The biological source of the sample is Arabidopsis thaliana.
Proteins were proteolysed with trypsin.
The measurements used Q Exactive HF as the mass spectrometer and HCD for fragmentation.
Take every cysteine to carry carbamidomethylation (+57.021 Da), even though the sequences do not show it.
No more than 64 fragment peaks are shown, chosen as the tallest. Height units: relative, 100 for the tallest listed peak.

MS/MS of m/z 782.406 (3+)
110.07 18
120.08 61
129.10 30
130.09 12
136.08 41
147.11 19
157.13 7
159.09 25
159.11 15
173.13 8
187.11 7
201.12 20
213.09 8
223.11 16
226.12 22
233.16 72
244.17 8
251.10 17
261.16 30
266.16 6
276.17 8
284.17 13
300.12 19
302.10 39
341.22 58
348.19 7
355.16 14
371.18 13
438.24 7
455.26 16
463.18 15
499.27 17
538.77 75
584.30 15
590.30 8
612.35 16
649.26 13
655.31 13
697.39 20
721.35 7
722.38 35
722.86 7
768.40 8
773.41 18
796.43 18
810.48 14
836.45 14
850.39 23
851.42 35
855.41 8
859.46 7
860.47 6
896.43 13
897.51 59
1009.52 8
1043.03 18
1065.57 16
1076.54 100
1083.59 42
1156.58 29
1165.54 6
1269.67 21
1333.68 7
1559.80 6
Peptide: FLSYFKPCIIPQEGGVASGFK
Conf.: probable
Theoretical neutral mass: 2344.1926 Da | Matched intensity: 55%
Assigned peaks:
110.07 18 none
120.08 61 imm F
129.10 30 y1-H2O
130.09 12 y1-NH3
136.08 41 imm Y
147.11 19 y1
157.13 7 none
159.09 25 none
159.11 15 none
173.13 8 int LS-CO
187.11 7 none
201.12 20 int LS
213.09 8 none
223.11 16 int SY-CO
226.12 22 int PQ
233.16 72 a2
244.17 8 none
251.10 17 int SY
261.16 30 b2
266.16 6 none
276.17 8 y2-H2O
284.17 13 none
300.12 19 none
302.10 39 none
341.22 58 none
348.19 7 b3
355.16 14 int PQE
371.18 13 int PCI
438.24 7 y4
455.26 16 none
463.18 15 none
499.27 17 int KPCI
538.77 75 y11^2
584.30 15 none
590.30 8 none
612.35 16 none
649.26 13 none
655.31 13 none
697.39 20 none
721.35 7 none
722.38 35 y8
722.86 7 y14-H2O^2
768.40 8 b6-H2O
773.41 18 none
796.43 18 none
810.48 14 none
836.45 14 none
850.39 23 none
851.42 35 y9
855.41 8 none
859.46 7 none
860.47 6 none
896.43 13 none
897.51 59 none
1009.52 8 none
1043.03 18 y19^2
1065.57 16 none
1076.54 100 y11
1083.59 42 none
1156.58 29 b9
1165.54 6 none
1269.67 21 b10
1333.68 7 none
1559.80 6 y15
Looks chimeric with: ETSYWSLLENPPK (2+), giving y2 244.17, y3 341.22, y4 455.26, y5 584.30, y6 697.39, y7 810.48, y8 897.51, y9 1083.59, y11 1333.68